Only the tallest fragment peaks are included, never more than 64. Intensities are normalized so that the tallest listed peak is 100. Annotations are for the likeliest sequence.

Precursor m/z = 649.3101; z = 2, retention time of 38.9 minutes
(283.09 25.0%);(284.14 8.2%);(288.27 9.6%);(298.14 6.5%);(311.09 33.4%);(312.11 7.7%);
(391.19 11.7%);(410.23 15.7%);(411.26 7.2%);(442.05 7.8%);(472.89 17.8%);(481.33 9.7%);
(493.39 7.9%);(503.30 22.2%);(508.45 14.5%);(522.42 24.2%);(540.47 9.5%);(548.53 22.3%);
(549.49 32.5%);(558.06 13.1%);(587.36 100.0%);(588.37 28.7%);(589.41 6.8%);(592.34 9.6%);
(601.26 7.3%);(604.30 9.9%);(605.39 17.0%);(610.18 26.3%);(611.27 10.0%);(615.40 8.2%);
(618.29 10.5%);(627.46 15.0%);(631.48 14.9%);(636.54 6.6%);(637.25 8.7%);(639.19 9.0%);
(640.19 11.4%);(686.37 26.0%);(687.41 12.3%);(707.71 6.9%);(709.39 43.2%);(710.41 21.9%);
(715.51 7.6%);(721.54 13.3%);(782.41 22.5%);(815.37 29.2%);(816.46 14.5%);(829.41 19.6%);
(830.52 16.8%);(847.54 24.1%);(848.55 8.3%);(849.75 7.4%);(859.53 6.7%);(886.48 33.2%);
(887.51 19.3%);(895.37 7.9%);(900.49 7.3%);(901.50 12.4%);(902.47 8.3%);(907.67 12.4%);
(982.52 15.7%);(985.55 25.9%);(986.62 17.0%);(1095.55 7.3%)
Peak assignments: y(3) +SER at 391.19 | y(4) +M at 522.42 | y(6) +EM at 782.41 | y(7) +L at 895.37 | y(8) +S at 982.52 | y(9)^2 +L at 548.53 | b(8) at 907.67 | b(3)-18 at 298.14 | b(6)-18 at 627.46 | a(3) at 288.27
Leading candidate: TTLSLEMMSER (high)
Modified residues: none | Calculated mass: 1296.6054 Da | Precursor mass error: +0.2 ppm | Cleavages seen: 6 of 10 | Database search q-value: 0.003 | Organism: Trypanosoma brucei | Precursor neutral mass: 1296.606 Da | Residues the ladder does not order: E6-M7, S9-R11

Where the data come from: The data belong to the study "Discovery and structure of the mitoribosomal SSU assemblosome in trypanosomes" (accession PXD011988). The sample was sourced from Trypanosoma brucei brucei TREU927. Sample conditions: strain: TREU927; material: affinity-purified mitoribosomal small subunit assembly intermediate. Proteolysis was carried out with trypsin. Instrument used: LTQ Orbitrap Elite. The fragment scans are low resolution (about ±0.5 m/z).